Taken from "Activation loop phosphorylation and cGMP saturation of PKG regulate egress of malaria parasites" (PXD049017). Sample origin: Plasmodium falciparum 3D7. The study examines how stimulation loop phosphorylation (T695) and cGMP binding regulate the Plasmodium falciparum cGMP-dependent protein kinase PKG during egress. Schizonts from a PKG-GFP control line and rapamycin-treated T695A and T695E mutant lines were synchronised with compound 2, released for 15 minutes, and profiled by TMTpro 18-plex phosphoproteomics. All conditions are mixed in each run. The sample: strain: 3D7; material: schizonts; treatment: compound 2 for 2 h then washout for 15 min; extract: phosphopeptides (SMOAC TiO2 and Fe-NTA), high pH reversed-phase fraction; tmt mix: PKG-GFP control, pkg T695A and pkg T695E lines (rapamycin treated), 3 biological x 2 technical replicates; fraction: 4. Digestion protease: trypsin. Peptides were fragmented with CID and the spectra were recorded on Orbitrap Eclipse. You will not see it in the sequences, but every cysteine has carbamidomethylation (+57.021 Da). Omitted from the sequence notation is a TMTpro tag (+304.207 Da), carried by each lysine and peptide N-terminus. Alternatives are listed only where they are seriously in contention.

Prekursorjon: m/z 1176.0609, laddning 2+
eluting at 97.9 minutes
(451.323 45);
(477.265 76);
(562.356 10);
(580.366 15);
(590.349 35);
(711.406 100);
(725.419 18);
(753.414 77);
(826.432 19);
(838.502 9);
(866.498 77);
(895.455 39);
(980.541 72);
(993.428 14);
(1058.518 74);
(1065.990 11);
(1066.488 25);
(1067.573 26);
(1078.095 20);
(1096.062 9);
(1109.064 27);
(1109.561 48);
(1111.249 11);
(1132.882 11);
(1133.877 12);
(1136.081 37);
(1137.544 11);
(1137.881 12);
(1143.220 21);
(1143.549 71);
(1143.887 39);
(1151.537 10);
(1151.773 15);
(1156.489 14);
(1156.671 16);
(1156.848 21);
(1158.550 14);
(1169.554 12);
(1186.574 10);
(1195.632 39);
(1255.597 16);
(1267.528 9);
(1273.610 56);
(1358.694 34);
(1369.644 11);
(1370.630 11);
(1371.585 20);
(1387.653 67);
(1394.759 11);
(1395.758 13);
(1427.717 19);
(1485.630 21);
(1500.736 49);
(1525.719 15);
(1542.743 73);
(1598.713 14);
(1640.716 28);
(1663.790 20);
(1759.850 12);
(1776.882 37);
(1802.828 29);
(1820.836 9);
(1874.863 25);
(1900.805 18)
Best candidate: GDLYLNSQYS[+79.9663]DMEK, high, 99%
Molecular formula: C87[13C]14H158N19[15N]4O36PS
Theoretical neutral mass: 2350.1049 Da
Mass error: +1.0 ppm
Share of listed intensity explained: 70%
Bonds covered: 12 of 13
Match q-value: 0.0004
Precursor neutral mass: 2350.107 Da
Residues whose order the peaks leave open: G1-D2
Peak annotations: 711.406 = y3 | 866.498 = b5 | 753.414 = b4 | 477.265 = b2 | 1058.518 = y6-H3PO4 | 1542.743 = b11-H3PO4 | 980.541 = b6 | 1387.653 = y9-H3PO4 | 1273.610 = y8-H3PO4 | 1500.736 = y10-H3PO4 | 451.323 = y1 | 1195.632 = b8 | 895.455 = y5-H3PO4 | 1776.882 = y12-H3PO4 | 590.349 = b3 | 1358.694 = b9 | 1802.828 = b13-H3PO4 | 1640.716 = b11 | 1067.573 = b7 | 1874.863 = y12 | 1485.630 = y9 | 1663.790 = y11-H3PO4 | 1371.585 = y8 | 826.432 = y4 | 1427.717 = b10-H3PO4 | 725.419 = a4 | 1900.805 = b13 | 580.366 = y2 | 993.428 = y5 | 1598.713 = y10 | 1156.489 = y6 | 562.356 = a3 | 1186.574 = y7-H3PO4 | 1267.528 = y7-NH3 | 838.502 = a5